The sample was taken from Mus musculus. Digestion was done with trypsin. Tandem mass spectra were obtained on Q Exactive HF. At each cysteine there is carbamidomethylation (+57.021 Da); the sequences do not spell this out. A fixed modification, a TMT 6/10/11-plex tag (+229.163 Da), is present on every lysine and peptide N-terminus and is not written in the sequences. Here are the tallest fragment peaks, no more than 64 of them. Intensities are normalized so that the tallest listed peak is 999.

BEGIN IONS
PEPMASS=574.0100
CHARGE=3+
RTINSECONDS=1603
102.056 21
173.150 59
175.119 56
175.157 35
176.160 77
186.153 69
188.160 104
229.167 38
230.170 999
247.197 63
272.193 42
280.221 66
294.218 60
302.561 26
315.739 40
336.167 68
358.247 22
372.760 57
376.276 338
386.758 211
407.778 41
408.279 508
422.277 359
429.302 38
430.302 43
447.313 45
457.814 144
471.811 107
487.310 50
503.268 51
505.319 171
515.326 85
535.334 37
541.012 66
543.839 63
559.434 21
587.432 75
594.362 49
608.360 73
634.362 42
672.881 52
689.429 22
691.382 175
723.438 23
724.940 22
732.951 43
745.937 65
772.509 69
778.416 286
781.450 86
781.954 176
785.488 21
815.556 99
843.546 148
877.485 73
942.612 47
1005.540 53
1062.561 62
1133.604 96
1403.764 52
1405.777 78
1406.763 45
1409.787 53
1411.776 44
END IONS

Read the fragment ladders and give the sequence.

Precursor m/z 574.0100 at 3+ works out to 1719.008 Da neutral mass.

y series | from C-terminus | start H2O + H+ (19.018):
y1 376.276: +357.258 = K(+229.16)
y2 505.319: +129.043 = E
y3 634.362: +129.043 = E
y4 691.382: +57.020 = G
y5 778.416: +87.034 = S
y6 877.485: +99.069 = V
y? 1005.540: +128.055 = possibly Q, or A + G
y? 1062.561: +57.021 = G
y? 1133.604: +71.043 = A
Remainder from the last y ion to MH+: 586.41 = K(+229.16) with the terminal +229.16

b series, N-terminal residue first, counted from a proton (1.007):
b1 587.432: +586.425 = K(+229.16) with the terminal +229.16
b? 772.509: +185.077 = possibly A + N, or G + Q
b? 843.546: +71.037 = A
b? 942.612: +99.066 = V

Given the precursor mass, the b ion at 772.509 and the y ion at 1005.540 break bonds that are 57.03 apart: G

The matching sequence is KAGGAVSGEEK, which has a calculated mass of 1719.014 Da.

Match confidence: 0.90
Interpreted peaks: [(102.056, "immonium E"), (230.170, "cleaved tag"), (294.218, "b1^2+"), (358.247, "b3^2+"), (376.276, "y1"), (386.758, "b4^2+"), (422.277, "b5^2+"), (471.811, "b6^2+"), (487.310, "y2-H2O"), (505.319, "y2"), (515.326, "b7^2+"), (543.839, "b8^2+"), (559.434, "a1"), (587.432, "b1"), (608.360, "b9^2+"), (634.362, "y3"), (672.881, "b10^2+"), (691.382, "y4"), (772.509, "b4"), (778.416, "y5"), (815.556, "a5"), (843.546, "b5"), (877.485, "y6"), (942.612, "b6"), (1005.540, "y8"), (1062.561, "y9"), (1133.604, "y10")]